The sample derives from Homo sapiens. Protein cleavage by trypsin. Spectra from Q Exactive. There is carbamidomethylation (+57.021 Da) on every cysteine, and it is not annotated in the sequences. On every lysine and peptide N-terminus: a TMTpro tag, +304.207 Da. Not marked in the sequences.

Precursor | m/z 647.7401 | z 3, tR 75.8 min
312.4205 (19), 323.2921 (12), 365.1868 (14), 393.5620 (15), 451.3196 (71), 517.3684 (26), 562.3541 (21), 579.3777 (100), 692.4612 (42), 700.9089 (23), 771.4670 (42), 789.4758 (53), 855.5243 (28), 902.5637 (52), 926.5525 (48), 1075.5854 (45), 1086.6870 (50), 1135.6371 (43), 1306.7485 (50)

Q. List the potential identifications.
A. LVGQSIIAYLQK, secure

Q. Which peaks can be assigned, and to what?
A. {"451.3196": "y1", "517.3684": "b2", "562.3541": "y2-17", "579.3777": "y2", "692.4612": "y3", "771.4670": "b5-18", "789.4758": "b5", "855.5243": "y4", "902.5637": "b6", "926.5525": "y5", "1086.6870": "b8"}

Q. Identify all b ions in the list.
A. b2, b5, b6 and b8.

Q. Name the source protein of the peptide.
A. Coatomer subunit alpha (COPA, P53621), residues 620 to 631.

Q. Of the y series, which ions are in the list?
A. y1, y2, y3, y4 and y5.